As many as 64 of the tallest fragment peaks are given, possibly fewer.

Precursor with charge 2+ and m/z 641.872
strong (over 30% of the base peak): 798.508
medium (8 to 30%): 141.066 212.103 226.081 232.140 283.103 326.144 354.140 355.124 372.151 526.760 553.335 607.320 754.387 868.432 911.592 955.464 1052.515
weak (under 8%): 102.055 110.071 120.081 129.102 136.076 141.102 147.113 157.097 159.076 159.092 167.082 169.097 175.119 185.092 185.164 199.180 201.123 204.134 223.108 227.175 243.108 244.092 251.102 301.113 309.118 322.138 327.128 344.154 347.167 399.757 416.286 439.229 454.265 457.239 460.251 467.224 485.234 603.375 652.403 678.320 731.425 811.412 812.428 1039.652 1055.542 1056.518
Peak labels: 798.51 y8 | 354.14 b4-H2O | 372.15 b4 | 283.10 b3-H2O | 911.59 y9 | 553.34 int(PATIAV) | 355.12 b4-NH3 | 226.08 b2-H2O | 129.10 y1-H2O | 1039.65 y11 | 301.11 b3 | 454.27 int(PATIA) | 147.11 y1 | 399.76 y8²⁺ | 244.09 b2 | 243.11 int(NGA) | 169.10 int(PA) | 141.10 int(PA-CO) | 344.15 a4 | 102.06 a1 | 485.23 b5 | 457.24 a5 | 467.22 b5-H2O | 416.29 y4
Proposed peptide: ENGAIPATIAVVK (prob. 0.99)
Modified residues: none
Calculated monoisotopic mass: 1281.7293 Da
Explained intensity: 50%
Cleavages seen: 6 of 12
Measured neutral mass: 1281.729 Da
Order not fixed by the main ion series: E1-N2, P6-I9, A10-V12

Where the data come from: Protease: trypsin. Fragmentation was carried out by HCD, with Orbitrap Exploris 480 as the instrument.